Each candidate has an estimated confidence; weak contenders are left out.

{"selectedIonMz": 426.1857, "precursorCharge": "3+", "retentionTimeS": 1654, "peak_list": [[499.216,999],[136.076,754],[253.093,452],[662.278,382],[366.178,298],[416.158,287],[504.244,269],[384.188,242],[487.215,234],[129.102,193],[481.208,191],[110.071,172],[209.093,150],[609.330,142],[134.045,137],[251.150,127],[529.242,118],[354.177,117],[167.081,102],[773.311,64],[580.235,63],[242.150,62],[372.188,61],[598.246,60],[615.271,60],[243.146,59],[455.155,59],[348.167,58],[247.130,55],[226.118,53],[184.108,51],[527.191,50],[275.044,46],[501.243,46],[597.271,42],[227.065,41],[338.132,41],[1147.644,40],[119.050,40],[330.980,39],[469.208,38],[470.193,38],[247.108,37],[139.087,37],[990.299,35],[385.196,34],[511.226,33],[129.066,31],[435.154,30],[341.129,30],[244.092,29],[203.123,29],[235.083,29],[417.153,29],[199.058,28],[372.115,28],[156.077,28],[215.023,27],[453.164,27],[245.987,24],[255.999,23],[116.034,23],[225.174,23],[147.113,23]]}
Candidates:
- NKEDQYDHLD (99%)
Mods: none | Chemical formula: C53H77N15O22 | Monoisotopic mass: 1275.5368 Da | Precursor error: -1.2 ppm | Protein: Heat shock 70 kDa protein 4 (HSPA4, P34932) | Location: 718-727 | Protein's organism: Homo sapiens | Precursor neutral mass: 1275.535 Da | Order not shown by the fragments: N1-K2
Marked peaks:
ion	m/z
Imm-H	110.071
y1-H2O	116.034
y1	134.045
Imm-Y	136.076
b2-NH3	226.118
b2	243.146
internal DQ	244.092
y2	247.130
internal HL	251.150
internal DH	253.093
b3-H2O	354.177
y3-H2O	366.178
b3	372.188
y3	384.188
internal YDH	416.158
b4-H2O	469.208
b4-NH3	470.193
y4-H2O	481.208
b4	487.215
y4	499.216
internal YDHL	529.242
b5-NH3	598.246
b5	615.271
y5	662.278
y6-NH3	773.311

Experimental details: Sample source (organism): Homo sapiens. Frag. method: HCD.